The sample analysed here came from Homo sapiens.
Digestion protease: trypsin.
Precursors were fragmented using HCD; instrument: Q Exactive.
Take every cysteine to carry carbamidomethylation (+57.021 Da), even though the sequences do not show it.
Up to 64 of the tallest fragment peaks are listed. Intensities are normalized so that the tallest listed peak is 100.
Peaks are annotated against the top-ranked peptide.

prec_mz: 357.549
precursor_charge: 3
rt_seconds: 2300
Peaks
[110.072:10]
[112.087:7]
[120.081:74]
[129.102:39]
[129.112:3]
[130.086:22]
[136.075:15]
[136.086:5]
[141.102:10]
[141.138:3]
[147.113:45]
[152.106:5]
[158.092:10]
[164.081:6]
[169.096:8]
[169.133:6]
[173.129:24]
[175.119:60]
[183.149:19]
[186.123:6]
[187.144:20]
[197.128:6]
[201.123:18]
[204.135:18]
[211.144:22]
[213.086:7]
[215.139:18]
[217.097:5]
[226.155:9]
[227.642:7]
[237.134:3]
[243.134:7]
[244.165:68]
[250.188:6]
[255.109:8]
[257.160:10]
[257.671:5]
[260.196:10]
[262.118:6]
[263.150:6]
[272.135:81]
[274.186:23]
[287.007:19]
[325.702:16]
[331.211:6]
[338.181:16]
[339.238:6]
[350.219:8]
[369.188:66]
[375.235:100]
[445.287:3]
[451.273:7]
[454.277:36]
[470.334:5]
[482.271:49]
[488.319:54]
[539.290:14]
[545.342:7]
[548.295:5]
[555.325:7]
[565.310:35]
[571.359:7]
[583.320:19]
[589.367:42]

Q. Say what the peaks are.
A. y1 at 175.119, y2 at 274.186, y3 at 375.235, y4 at 488.319, y5 at 589.367, b2 at 272.135, b3 at 369.188, b4 at 482.271, b5 at 583.320, y1-NH3 at 158.092, y2-NH3 at 257.160, y5-H2O at 571.359, b2-NH3 at 255.109, b5-H2O at 565.310, a1 at 129.112, a4 at 454.277, a5 at 555.325, int. TV-CO at 173.129, int. PL-CO at 183.149, int. LT-CO at 187.144, int. LT-H2O at 197.128, int. TV at 201.123, int. PL at 211.144, int. DP at 213.086, int. LT at 215.139, imm R-NH3 at 112.087

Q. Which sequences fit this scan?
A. RDPLTITVR (0.99)

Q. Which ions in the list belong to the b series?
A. b2, b3, b4 and b5.